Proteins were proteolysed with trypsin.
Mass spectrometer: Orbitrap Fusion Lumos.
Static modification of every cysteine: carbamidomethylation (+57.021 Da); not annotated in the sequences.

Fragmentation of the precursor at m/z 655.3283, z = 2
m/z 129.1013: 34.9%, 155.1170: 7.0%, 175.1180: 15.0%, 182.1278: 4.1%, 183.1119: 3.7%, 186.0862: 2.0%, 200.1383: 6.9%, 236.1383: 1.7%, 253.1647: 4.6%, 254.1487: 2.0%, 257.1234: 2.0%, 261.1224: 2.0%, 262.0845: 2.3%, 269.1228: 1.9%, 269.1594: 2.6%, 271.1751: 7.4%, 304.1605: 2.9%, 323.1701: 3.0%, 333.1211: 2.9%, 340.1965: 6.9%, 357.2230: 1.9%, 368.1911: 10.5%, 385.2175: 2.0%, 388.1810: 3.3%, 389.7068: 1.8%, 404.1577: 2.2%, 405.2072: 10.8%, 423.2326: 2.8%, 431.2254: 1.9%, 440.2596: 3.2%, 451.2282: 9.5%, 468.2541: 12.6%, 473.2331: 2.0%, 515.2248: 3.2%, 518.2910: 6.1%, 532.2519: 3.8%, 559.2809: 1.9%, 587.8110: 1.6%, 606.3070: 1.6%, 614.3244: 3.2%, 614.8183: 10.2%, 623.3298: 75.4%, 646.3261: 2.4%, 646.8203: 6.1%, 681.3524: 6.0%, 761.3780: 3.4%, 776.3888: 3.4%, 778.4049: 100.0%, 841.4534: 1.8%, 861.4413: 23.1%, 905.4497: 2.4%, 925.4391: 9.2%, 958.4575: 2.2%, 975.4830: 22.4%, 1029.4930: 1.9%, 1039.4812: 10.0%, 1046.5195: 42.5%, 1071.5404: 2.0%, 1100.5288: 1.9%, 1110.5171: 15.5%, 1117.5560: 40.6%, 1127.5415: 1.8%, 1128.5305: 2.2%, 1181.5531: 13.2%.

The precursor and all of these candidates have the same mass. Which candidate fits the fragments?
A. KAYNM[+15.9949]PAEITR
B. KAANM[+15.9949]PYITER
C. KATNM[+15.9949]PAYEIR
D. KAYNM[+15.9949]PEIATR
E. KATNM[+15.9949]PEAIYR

B, that is, KAANM[+15.9949]PYITER. Count the b and y ions that match: 5 for A, 16 for B, 4 for C, 4 for D and 4 for E.

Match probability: 0.99
Peak assignments: 175.1180 is y1, 182.1278 is b2-H2O, 183.1119 is b2-NH3, 186.0862 is AN internal, 200.1383 is b2, 253.1647 is b3-H2O, 254.1487 is b3-NH3, 257.1234 is AAN internal, 261.1224 is PY internal, 262.0845 is NM[+15.9949] internal, 271.1751 is b3, 304.1605 is y2, 333.1211 is ANM[+15.9949] internal, 357.2230 is a4, 368.1911 is b4-NH3, 385.2175 is b4, 388.1810 is y3-NH3, 389.7068 is y6(2+), 404.1577 is AANM[+15.9949] internal, 405.2072 is y3, 468.2541 is b5-CH4SO, 515.2248 is b5-NH3, 518.2910 is y4, 532.2519 is b5, 623.3298 is prec-CH4SO(2+), 646.3261 is prec-H2O(2+), 646.8203 is prec-NH3(2+), 681.3524 is y5, 761.3780 is y6-NH3, 778.4049 is y6, 841.4534 is b8-CH4SO, 861.4413 is y7-CH4SO, 905.4497 is b8, 925.4391 is y7, 975.4830 is y8-CH4SO, 1039.4812 is y8, 1046.5195 is y9-CH4SO, 1071.5404 is b10-CH4SO, 1110.5171 is y9, 1117.5560 is y10-CH4SO, 1181.5531 is y10